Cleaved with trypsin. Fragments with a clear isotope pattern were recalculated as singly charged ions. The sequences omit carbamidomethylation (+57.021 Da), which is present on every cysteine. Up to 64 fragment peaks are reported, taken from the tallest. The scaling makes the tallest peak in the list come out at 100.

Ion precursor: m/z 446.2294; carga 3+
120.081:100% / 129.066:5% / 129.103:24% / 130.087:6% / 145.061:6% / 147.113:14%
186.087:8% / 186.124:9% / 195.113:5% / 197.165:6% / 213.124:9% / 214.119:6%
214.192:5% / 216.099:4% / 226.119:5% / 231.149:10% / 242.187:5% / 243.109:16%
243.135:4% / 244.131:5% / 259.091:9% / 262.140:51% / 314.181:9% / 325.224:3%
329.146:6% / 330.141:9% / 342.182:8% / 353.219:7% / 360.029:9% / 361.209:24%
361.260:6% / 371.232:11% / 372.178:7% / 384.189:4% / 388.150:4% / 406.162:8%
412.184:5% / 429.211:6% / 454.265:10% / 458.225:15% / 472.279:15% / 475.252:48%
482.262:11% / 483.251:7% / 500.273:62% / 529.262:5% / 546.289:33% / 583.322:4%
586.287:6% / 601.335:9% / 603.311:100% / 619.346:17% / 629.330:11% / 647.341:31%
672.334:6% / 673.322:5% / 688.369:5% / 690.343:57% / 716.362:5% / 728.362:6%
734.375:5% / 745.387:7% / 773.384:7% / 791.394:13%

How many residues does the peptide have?
It contains 12 residues.

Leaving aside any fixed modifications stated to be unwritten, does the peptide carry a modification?
Negative.

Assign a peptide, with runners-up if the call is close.
KIEEFSGANVDK
Match confidence: 99%

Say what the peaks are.
603.311 is y6, 120.081 is F immonium, 500.273 is b4, 690.343 is y7, 262.140 is y2, 475.252 is y4, 546.289 is y5, 647.341 is b5, 361.209 is y3, 129.103 is y1-H2O, 619.346 is a5, 243.109 is int(GAN), 458.225 is y4-NH3, 472.279 is a4, 147.113 is y1, 791.394 is b7, 482.262 is b4-H2O, 629.330 is b5-H2O, 371.232 is b3, 186.124 is int(NV-CO), 259.091 is int(EE), 330.141 is int(SGAN), 406.162 is int(EEF), 186.087 is int(AN), 773.384 is b7-H2O, 353.219 is b3-H2O, 372.178 is int(IEE), 130.087 is y1-NH3, 145.061 is int(SG), 672.334 is y7-H2O, 214.119 is int(NV), 586.287 is y6-NH3, 329.146 is int(NVD), 129.066 is int(GA), 244.131 is y2-H2O, 673.322 is y7-NH3, 734.375 is b6, 242.187 is b2, 716.362 is b6-H2O, 529.262 is y5-NH3, 214.192 is a2, 243.135 is int(IE), 388.150 is int(EEF-H2O), 216.099 is int(SGA)